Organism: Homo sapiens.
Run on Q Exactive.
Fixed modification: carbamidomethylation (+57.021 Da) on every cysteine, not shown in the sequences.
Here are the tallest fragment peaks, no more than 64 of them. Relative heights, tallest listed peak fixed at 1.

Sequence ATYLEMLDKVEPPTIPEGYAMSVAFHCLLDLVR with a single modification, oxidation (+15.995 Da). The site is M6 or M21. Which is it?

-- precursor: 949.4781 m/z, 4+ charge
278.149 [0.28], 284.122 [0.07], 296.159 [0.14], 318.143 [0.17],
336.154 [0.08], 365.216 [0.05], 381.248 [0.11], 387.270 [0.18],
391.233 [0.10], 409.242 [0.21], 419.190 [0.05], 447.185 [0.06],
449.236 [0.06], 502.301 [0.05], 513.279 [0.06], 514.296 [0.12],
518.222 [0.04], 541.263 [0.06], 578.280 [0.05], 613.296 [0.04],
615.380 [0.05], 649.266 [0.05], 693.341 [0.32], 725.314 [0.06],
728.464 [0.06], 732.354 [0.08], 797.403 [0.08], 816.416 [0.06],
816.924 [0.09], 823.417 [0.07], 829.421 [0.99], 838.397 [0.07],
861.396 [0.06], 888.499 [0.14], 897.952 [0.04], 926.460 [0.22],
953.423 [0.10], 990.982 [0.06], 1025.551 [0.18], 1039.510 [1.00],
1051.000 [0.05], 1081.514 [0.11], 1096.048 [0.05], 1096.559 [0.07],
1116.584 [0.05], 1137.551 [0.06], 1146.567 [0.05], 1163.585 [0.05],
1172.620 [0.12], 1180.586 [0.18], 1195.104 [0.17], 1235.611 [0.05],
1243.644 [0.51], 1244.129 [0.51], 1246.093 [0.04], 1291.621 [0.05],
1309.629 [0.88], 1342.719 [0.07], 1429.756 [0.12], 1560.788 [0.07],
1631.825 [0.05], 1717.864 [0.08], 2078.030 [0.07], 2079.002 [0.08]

The assignment to M6 agrees with y22+++ at 829.421, y18++ at 1039.510 and b11 at 1309.629, while the assignment to M21 does not. Answer: M6 (ATYLEM(ox)LDKVEPPTIPEGYAMSVAFHCLLDLVR).

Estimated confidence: secure, 99%
Annotated peaks: int PPT-H2O 278.149, int PEG 284.122, int PPT 296.159, b3-H2O 318.143, b3 336.154, y3 387.270, int PPTI 409.242, int PEGY 447.185, b4 449.236, y4 502.301, y8++ 513.279, int PEGYA 518.222, b9++ 541.263, b5 578.280, y5 615.380, int PEGYAM 649.266, y18+++ 693.341, b6 725.314, y6 728.464, y14++ 816.416, y14++ isotope 816.924, y22+++ 829.421, b7 838.397, y7 888.499, y15++ 897.952, y16++ 926.460, b8 953.423, y17++ 990.982, y8 1025.551, y18++ 1039.510, b9 1081.514, y19++ 1096.048, y19++ isotope 1096.559, b10-CH4SO 1116.584, y20++ 1146.567, y9 1172.620, b10 1180.586, y21++ 1195.104, b11-H2O 1291.621, b11 1309.629, y11 1342.719, y12 1429.756, y13 1560.788, y14 1631.825, b15 1717.864